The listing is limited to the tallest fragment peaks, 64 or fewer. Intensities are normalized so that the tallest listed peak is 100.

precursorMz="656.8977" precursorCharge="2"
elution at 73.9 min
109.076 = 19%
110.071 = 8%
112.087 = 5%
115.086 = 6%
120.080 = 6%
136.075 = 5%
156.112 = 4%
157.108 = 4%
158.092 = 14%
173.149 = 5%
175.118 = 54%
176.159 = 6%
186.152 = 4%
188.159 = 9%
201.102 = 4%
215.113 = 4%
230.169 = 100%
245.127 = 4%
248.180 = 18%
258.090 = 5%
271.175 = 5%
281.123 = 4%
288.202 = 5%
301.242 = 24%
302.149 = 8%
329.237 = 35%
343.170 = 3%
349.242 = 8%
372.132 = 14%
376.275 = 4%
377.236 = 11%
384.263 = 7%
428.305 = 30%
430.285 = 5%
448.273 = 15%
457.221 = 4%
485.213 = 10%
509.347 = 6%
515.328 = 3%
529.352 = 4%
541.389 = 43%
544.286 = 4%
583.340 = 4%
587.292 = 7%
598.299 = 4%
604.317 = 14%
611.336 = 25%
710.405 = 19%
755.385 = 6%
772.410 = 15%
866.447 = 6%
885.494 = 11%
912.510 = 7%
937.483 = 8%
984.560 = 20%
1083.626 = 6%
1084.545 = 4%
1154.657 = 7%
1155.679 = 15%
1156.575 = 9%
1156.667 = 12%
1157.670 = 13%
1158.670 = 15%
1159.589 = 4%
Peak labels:
| m/z | ion |
|---|---|
| 175.118 | y1 |
| 288.202 | y2 |
| 515.328 | y4 |
| 772.410 | y6 |
| 885.494 | y7 |
| 984.560 | y8 |
| 329.237 | b1 |
| 428.305 | b2 |
| 541.389 | b3 |
| 912.510 | b6 |
| 157.108 | y1-H2O |
| 158.092 | y1-NH3 |
| 271.175 | y2-NH3 |
| 384.263 | y3-NH3 |
| 755.385 | y6-NH3 |
| 301.242 | a1 |
| 372.132 | int. PC(cam)N |
| 485.213 | int. LPC(cam)N |
| 598.299 | int. PC(cam)NLL |
| 112.087 | immonium R-NH3 |
| 230.169 | cleaved tag |
Rank 1: (tmt)-VVLPC(cam)NLLR (prob. 0.99)
PTMs: a TMT 6/10/11-plex tag on the N-terminus and carbamidomethylation on C5
Theoretical neutral mass: 1311.7900 Da
Precursor error: -6.9 ppm
Cleavages seen: 7 of 8
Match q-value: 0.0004
From protein: DNA-directed RNA polymerase II subunit RPB1 (Polr2a, P08775)

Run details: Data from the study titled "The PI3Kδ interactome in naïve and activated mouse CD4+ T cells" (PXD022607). This one is from Mus musculus. The proteins were cleaved with trypsin. These are HCD spectra acquired on Q Exactive Plus.